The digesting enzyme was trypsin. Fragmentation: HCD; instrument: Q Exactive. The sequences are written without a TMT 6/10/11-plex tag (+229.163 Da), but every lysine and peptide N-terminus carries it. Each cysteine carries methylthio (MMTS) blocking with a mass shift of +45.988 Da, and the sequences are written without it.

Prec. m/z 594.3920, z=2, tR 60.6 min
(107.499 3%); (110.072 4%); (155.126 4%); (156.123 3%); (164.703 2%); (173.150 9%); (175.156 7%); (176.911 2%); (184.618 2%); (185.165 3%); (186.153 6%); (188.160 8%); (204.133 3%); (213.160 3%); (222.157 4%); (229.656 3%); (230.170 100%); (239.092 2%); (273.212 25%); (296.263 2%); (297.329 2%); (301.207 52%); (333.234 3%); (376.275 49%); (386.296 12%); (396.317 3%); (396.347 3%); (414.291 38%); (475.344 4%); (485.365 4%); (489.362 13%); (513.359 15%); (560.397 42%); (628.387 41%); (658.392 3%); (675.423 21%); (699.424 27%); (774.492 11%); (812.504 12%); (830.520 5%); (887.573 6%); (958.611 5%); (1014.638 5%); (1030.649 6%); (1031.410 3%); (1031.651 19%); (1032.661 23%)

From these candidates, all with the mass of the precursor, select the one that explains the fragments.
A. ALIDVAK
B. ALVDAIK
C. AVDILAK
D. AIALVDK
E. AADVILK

Candidate B, ALVDAIK.

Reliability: 99%
Labelled peaks: int LV-CO 185.165 | int LV 213.160 | tag ion 230.170 | a(1) 273.212 | b(1) 301.207 | y(1) 376.275 | a(2) 386.296 | b(2) 414.291 | a(3) 485.365 | y(2) 489.362 | b(3) 513.359 | y(3) 560.397 | b(4) 628.387 | y(4)-NH3 658.392 | y(4) 675.423 | b(5) 699.424 | y(5) 774.492 | b(6) 812.504 | y(6) 887.573